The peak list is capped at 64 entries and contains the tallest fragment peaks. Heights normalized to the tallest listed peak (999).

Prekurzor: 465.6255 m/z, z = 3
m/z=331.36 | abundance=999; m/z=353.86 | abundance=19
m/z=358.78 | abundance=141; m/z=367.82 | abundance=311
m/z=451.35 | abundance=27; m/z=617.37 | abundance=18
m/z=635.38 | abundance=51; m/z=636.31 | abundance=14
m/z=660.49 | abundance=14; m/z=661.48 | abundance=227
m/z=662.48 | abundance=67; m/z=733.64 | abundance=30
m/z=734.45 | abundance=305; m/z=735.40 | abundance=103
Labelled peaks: y3++ 331.36, b4-H2O++ 358.78, b4++ 367.82, y1 451.35, b3 635.38, b3 iso1 636.31, y3 661.48, y3 iso1 662.48, b4 734.45, b4 iso1 735.40
Peptide candidates:
1. [TMTpro]-DNTVPLK[TMTpro], 90%
Theoretical neutral mass: 1393.8426 Da; Explained intensity: 96%; Taxon: Escherichia coli; Stretches of unproven order: D1-T3, P5-L6

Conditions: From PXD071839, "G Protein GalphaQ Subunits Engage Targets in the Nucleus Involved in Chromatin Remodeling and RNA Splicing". The sample was taken from Homo sapiens. Proximity labeling screen to identify signaling partners of the G protein alpha subunit Galphaq in HEK293A cells using TurboID fused to wild-type or constitutively active (Q209L) Galphaq, with a plasma membrane-targeted TurboID-CaaX as a non-specific control, each in triplicate. Biotinylated proteins were captured by streptavidin and quantified by TMT10plex multiplexed LC-MS/MS. The proteins had been digested by trypsin. Precursors were fragmented using CID; instrument: Orbitrap Fusion. Expect fragment mass errors of up to 0.5 m/z.